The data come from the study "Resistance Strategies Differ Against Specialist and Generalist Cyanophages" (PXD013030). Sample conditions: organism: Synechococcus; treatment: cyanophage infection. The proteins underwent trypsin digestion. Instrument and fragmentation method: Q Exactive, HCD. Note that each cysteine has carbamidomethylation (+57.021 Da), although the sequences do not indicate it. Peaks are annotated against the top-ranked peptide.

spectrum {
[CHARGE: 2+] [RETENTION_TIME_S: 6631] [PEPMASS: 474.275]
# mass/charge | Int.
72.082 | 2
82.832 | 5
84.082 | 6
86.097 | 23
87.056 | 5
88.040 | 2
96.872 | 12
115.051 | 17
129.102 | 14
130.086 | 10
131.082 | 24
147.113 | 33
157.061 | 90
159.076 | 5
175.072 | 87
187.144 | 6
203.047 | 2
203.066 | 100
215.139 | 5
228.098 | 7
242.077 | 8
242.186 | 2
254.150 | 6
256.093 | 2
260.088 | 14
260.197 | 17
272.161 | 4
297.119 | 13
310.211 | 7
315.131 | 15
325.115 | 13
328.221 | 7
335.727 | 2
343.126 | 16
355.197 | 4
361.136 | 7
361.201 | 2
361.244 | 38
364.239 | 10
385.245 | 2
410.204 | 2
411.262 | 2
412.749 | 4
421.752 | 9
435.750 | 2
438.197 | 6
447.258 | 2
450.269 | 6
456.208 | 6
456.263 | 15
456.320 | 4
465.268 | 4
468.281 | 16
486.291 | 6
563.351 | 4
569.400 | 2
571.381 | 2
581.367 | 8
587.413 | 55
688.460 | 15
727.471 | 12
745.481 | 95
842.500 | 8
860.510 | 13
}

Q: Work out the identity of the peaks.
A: y1 = 147.113, y2 = 260.197, y3 = 361.244, y5 = 587.413, y6 = 688.460, y7 = 745.481, y8 = 860.510, b2 = 203.066, b3 = 260.088, b4 = 361.136, y1-18 = 129.102, y1-17 = 130.086, y2-18 = 242.186, y4-18 = 456.320, y5-18 = 569.400, y6-18^2 = 335.727, y7-18 = 727.471, y7-18^2 = 364.239, y8-18 = 842.500, y8-18^2 = 421.752, b3-18 = 242.077, b4-18 = 343.126, b5-18 = 456.208, a2 = 175.072, precursor-18^2 = 465.268, internal-GT-28 = 131.082, internal-GT = 159.076, internal-TI-28 = 187.144, internal-TI = 215.139, internal-GTI-18 = 254.150, internal-GTI = 272.161, internal-TIL-18 = 310.211, internal-TIL = 328.221, internal-GTIL = 385.245, immonium K-17 = 84.082, immonium L/I = 86.097, immonium D = 88.040

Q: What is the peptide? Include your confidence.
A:
* SDGTILTIK (99%)

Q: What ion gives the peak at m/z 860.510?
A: Identity of m/z 860.510: y8 - the last 8 residues (DGTILTIK), charge 1+.

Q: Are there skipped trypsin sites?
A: Missed sites: 0.

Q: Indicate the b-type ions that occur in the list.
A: b2, b3 and b4.